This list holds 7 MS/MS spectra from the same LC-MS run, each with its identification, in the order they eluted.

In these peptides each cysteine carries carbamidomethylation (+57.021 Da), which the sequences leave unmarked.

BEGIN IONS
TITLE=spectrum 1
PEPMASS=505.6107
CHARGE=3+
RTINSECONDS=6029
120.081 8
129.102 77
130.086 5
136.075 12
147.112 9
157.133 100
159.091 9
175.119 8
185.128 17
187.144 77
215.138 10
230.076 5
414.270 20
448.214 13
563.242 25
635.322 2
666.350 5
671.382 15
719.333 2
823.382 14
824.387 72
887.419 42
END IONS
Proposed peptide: TLSVKVPAGVDTGDR [fairly high]
Precursor neutral mass: 1513.810 Da
Annotated peaks:
y1 175.119
a2 187.144
b2 215.138
internal SVKV 414.270
y4 448.214
y5 563.242
y7 719.333
y9 887.419

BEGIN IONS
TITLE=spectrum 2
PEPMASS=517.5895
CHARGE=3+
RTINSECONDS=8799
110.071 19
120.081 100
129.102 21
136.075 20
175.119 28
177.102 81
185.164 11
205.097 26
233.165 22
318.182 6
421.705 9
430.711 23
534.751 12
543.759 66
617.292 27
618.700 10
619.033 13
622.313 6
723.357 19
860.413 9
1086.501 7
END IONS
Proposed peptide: GFLFPEHTYFHR [high]
Precursor neutral mass: 1549.747 Da
Annotated peaks:
imm H 110.071
imm F 120.081
imm Y 136.075
y1 175.119
a2 177.102
b2 205.097
b3 318.182
y6-18(2+) 421.705
y6(2+) 430.711
y8-18(2+) 534.751
y8(2+) 543.759
y9(2+) 617.292
y4 622.313
y5 723.357
y6 860.413
y8 1086.501

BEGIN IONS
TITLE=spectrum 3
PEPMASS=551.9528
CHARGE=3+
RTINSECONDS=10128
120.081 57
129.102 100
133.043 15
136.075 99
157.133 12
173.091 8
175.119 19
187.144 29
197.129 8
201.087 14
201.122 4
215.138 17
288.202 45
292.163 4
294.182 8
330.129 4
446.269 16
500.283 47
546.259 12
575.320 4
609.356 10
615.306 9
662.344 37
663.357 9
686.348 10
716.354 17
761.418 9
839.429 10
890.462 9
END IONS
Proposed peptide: KFEFSSLVTDPDIR [fairly high]
Precursor neutral mass: 1652.837 Da
Annotated peaks:
imm F 120.081
y1 175.119
y2 288.202
y4 500.283
y5 615.306
y6 716.354
b7 839.429

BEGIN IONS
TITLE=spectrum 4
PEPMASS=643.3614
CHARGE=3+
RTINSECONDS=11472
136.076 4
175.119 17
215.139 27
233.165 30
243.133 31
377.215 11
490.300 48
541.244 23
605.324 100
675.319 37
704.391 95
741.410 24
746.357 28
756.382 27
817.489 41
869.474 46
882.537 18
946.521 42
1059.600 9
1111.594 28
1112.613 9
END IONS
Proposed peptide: IEQKQEILEIVDLTTR [high]
Precursor neutral mass: 1927.062 Da
Annotated peaks:
y1 175.119
a2 215.139
b2 243.133
y3 377.215
y4 490.300
y5 605.324
y6 704.391
b6 756.382
y7 817.489
b7 869.474
y8 946.521
y9 1059.600
b9 1111.594

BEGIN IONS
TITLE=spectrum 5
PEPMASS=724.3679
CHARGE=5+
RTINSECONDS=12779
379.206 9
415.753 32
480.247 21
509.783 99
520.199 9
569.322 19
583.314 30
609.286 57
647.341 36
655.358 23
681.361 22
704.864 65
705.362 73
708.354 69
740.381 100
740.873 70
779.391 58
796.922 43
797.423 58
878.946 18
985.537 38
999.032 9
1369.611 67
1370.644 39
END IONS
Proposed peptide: HRPVGLGIMGFQDALYLQHIAYGSDAAVEFADR [fairly high]
Precursor neutral mass: 3616.803 Da
Annotated peaks:
internal LQH 379.206
b8(2+) 415.753
b10(2+) 509.783
b11(2+) 583.314
b12(2+) 647.341
b13(2+) 704.864
b13(2+) isotope 705.362
b14(2+) 740.381
b15(2+) 796.922
b15(2+) isotope 797.423
b18(2+) 999.032

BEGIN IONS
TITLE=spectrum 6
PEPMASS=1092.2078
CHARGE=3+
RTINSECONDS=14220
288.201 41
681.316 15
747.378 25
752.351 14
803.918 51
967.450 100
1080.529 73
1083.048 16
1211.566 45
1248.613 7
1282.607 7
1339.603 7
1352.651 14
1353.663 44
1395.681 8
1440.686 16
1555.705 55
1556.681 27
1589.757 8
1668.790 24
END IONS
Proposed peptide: MKAFADKQETPFVLIDTQMISQAYDDLR [fairly high]
Precursor neutral mass: 3273.602 Da
Annotated peaks:
y2 288.201
y5 681.316
b13(2+) 747.378
y6 752.351
b14(2+) 803.918
y8 967.450
y9 1080.529
y10 1211.566
y12 1440.686
y13 1555.705
y14 1668.790

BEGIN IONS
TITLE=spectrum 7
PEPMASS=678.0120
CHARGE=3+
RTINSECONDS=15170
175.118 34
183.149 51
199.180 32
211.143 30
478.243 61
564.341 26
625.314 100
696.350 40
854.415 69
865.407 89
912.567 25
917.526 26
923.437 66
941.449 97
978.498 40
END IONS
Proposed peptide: APYGLYAELLSGTAFTMAR [fairly high]
Precursor neutral mass: 2031.014 Da
Annotated peaks:
y1 175.118
y4 478.243
y5 625.314
y6 696.350
y8 854.415
b8 865.407
y9-18 923.437
y9 941.449
b9 978.498

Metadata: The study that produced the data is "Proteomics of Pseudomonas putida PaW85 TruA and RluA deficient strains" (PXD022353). The origin of the sample is Pseudomonas putida KT2440. Sample details: strain: PaW85 (KT2440 isogenic); material: whole cells; genotype: rluA deletion; medium: M9 glucose + casamino acids; time: mid-log phase. Protease used: trypsin. Data acquired on LTQ Orbitrap XL.